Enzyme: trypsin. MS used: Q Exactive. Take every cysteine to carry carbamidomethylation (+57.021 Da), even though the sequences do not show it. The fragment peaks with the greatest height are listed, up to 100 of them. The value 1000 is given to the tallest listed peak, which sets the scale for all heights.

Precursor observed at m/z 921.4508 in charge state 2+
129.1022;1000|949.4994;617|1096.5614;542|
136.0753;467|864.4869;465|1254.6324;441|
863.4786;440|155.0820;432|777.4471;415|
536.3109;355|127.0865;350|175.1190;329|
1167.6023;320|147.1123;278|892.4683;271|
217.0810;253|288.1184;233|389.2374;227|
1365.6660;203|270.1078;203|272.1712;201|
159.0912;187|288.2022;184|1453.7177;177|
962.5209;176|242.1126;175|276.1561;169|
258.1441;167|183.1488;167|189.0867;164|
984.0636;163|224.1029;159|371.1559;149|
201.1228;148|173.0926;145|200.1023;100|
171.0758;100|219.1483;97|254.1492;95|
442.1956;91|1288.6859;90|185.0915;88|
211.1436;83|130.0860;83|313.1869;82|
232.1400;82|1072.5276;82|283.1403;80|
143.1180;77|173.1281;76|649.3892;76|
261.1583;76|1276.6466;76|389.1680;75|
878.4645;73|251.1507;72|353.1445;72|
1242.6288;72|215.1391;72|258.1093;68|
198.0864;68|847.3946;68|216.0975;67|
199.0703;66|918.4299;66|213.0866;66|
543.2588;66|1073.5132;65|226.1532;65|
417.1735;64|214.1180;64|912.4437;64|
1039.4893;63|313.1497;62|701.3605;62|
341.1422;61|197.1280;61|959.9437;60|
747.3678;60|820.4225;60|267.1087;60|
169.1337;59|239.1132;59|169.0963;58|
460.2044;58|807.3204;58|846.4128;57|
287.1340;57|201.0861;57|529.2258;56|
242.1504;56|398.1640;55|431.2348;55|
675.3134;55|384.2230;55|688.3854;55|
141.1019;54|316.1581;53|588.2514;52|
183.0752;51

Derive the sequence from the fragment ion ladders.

Precursor m/z = 921.4508, charge = 2+, neutral mass = 1840.887 Da.

Starting from water plus a proton (19.018), the y series reads from the C-terminus:
y1 147.1123: +128.0945 = K
y2 276.1561: +129.0438 = E
y3 389.2374: +113.0813 = L/I
y4 536.3109: +147.0735 = F
y5 649.3892: +113.0783 = L/I
y(n) 777.4471: +128.0579 = a gap, perhaps Q, or A + G
y(n) 892.4683: +115.0212 = maybe D
y(n) 949.4994: +57.0311 = G
y(n) 1096.5614: +147.0620 = F
y(n) 1167.6023: +71.0409 = A
y(n) 1254.6324: +87.0301 = S
y(n) 1453.7177: +199.0853 = a gap, perhaps A + Q
Gap between the last y ion and the whole peptide (MH+): 388.18 = residues left unassigned

b fragments, read from the N-terminus, starting with one proton (1.007):
b2 173.0926: +172.0853 = a gap, perhaps A + T
b4 389.1680: +216.0754 = a gap, perhaps D + T, or E + S
b5 460.2044: +71.0364 = A
b6 588.2514: +128.0470 = Q

So far the sequence reads <gap 172.0853><gap 216.0754>AQSAFG<gap 115.0212><gap 128.0579>LFLEK, with masses in place of the unread parts. Read L as L or I.

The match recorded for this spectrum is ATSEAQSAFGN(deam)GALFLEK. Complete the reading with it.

AT accounts for the 172.0853 gap (calc. 172.085).
SE accounts for the 216.0754 gap (calc. 216.075).
N(deam) accounts for the 115.0212 gap (calc. 115.027).
GA accounts for the 128.0579 gap (calc. 128.059).
The peptide's calculated mass is 1840.884 Da.

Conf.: 99%
Explained peaks:
mz,ion
129.1022,y(1)-H2O
130.0860,y(1)-NH3
147.1123,y(1)
155.0820,b(2)-H2O
173.0926,b(2)
242.1126,b(3)-H2O
242.1504,int GAL
258.1441,y(2)-H2O
270.1078,int SEA-H2O
276.1561,y(2)
287.1340,int AQS
288.1184,int SEA
371.1559,b(4)-H2O
389.1680,b(4)
389.2374,y(3)
442.1956,b(5)-H2O
460.2044,b(5)
536.3109,y(4)
588.2514,b(6)
649.3892,y(5)
777.4471,y(7)
892.4683,y(8)
912.4437,precursor-H2O²⁺
949.4994,y(9)
1096.5614,y(10)
1167.6023,y(11)
1254.6324,y(12)
1365.6660,y(13)-NH3
1453.7177,y(14)